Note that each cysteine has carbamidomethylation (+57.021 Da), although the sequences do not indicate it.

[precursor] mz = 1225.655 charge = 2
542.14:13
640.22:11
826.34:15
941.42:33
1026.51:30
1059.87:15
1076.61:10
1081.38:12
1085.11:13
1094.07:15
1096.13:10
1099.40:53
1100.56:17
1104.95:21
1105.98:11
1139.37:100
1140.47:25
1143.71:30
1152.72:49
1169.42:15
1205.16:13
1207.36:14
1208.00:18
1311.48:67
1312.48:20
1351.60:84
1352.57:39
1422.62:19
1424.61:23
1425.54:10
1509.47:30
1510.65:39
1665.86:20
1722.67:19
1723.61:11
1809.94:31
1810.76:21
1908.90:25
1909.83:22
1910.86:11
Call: IKGGADVSGGVSAPDISLGEGHLSVK (99%)
Precursor neutral mass: 2449.295 Da | Residues whose order the peaks leave open: G4-D6, G10-V11, P14-D15, S17-L18, G19-E20, G21-V25
Peaks accounted for: [(640.22, "y6"), (826.34, "y8"), (1026.51, "y10"), (1139.37, "y11"), (1351.60, "y13"), (1422.62, "y14"), (1509.47, "y15"), (1665.86, "y17"), (1722.67, "y18"), (1809.94, "y19"), (1908.90, "y20"), (1076.61, "y23(2+)"), (1104.95, "y24(2+)"), (1169.42, "y25(2+)"), (542.14, "b6"), (941.42, "b11"), (1099.40, "b13"), (1311.48, "b15"), (1424.61, "b16"), (1152.72, "b25(2+)"), (1096.13, "y24-18(2+)"), (1081.38, "b13-18"), (1100.56, "b13 isotope"), (1140.47, "y11 isotope"), (1312.48, "b15 isotope"), (1352.57, "y13 isotope"), (1425.54, "b16 isotope"), (1723.61, "y18 isotope"), (1909.83, "y20 isotope")]

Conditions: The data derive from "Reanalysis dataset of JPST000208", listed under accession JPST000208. The material is from Homo sapiens. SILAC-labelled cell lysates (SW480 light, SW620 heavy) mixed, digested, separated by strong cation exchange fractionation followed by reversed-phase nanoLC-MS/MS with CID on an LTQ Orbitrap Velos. Experimental condition: material: cultured cells; health: colorectal cancer; mixed cell lines: SW480 (non-metastatic) and SW620 (metastatic). The enzyme used for digestion was trypsin. Tandem mass spectra were obtained on LTQ Orbitrap Velos. MS2 resolution: low (0.5 m/z tolerance).